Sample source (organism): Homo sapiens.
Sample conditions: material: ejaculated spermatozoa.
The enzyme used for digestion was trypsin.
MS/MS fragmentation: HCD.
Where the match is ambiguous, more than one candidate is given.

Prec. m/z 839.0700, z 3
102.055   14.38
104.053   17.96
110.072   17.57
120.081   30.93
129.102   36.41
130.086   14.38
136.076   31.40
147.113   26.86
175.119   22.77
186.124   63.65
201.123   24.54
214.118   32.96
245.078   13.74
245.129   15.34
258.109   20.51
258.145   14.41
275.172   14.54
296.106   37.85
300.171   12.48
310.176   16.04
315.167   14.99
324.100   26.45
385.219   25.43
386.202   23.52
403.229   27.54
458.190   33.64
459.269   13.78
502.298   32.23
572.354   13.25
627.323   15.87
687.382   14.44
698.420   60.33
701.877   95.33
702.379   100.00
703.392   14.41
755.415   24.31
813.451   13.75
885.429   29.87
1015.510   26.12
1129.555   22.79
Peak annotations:
147.113: y1 +K
275.172: y2 +Q
403.229: y3 +Q
502.298: y4 +V
698.420: y6 +PV
813.451: y7 +D
1015.510: y9 +SD
1129.555: y10 +N
214.118: b2 +NV
458.190: b4 +DE
885.429: b8
129.102: y1-H2O
130.086: y1-NH3
258.145: y2-NH3
385.219: y3-H2O
386.202: y3-NH3
186.124: a2
201.123: int(IS)
245.078: int(DE)
258.109: int(QE)
315.167: int(ISN)
102.055: imm(E)
104.053: imm(M)
Top candidate: NVDEISNLIQEMNSDDPVVQQK
How sure: 99%
Close rivals: nothing close
PTMs: none
Monoisotopic mass: 2514.1908 Da
Residues whose order the peaks leave open: N1-V2, D3-E4, I5-L8, I9-M12, S14-D15, P17-V18